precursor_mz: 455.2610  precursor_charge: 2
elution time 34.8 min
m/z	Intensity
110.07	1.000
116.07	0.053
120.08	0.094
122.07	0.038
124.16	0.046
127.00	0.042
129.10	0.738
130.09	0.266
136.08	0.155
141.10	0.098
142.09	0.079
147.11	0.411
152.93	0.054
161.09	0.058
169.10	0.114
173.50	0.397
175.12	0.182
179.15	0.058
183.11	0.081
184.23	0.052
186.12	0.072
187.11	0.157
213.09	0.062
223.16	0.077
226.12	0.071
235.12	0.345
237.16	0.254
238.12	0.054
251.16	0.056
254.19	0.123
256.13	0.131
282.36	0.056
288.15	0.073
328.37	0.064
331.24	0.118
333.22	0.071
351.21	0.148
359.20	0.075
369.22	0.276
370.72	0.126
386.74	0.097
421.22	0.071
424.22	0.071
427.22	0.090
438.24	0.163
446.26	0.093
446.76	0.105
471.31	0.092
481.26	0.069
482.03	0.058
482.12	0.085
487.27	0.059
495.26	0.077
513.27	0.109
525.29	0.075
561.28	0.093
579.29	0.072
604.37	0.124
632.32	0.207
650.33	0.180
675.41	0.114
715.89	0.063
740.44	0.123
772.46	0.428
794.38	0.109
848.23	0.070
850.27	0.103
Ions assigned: y1 +K (147.11); y3 +AL (331.24); y6 +SSV (604.37); y7 +A (675.41); y8 +P (772.46); y8(2+) (386.74); b2 +HP (235.12); b6 (579.29); b7 +A (650.33); y1-H2O (129.10); y1-NH3 (130.09); b3-H2O (288.15); b6-H2O (561.28); b7-H2O (632.32); prec-H2O(2+) (446.26); prec-NH3(2+) (446.76); int. PAS-H2O (238.12); int. PAS (256.13); int. PASSVA (513.27); H immonium (110.07)
Peptide: HPASSVALK
Confidence: high, 99%
Intensity explained: 50% | Backbone bonds with an ion: 6 of 8 | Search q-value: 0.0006 | Protein: Disintegrin and metalloproteinase domain-containing protein 8 (ADAM8, P78325)

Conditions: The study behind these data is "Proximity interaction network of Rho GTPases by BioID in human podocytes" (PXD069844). Sampled organism(s): Homo sapiens. Proteins were digested with trypsin. Acquisition was done on Orbitrap Fusion.